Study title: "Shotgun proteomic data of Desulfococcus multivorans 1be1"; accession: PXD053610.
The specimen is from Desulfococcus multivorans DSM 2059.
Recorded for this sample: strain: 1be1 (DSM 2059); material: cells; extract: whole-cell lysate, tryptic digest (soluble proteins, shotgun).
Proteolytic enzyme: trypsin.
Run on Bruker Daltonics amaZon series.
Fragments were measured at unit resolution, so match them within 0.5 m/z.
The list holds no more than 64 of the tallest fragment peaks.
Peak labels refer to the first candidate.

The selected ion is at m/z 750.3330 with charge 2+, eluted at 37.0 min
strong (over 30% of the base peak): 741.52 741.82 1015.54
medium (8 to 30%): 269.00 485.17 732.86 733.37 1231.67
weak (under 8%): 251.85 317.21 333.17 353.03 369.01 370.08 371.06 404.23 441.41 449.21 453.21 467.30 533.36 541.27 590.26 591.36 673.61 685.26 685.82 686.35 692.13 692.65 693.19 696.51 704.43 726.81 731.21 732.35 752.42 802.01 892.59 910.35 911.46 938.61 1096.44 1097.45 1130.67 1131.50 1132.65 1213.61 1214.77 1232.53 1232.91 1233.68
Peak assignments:
  333.17 y3 +GTR
  404.23 y4 +A
  590.26 y6 +GE
  1015.54 y10
  1130.67 y11 +D
  1231.67 y12 +T
  269.00 b2 +MH
  370.08 b3 +T
  485.17 b4 +D
  910.35 b8
  1096.44 b10 +GE
  741.52 prec-H2O++
  591.36 y6 isotope
  911.46 b8 isotope
  1097.45 b10 isotope
  1232.53 y12 isotope
Candidate: MHTDPNTIGEAGTR - almost certain
Mods: none
Molecular formula: C60H98N20O23S
Theoretical neutral mass: 1498.6834 Da
Error: -21.3 ppm
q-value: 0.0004
Protein: histidine kinase (dsmv_3178, S7TES1)
Species: Desulfococcus multivorans
Measured neutral mass: 1498.651 Da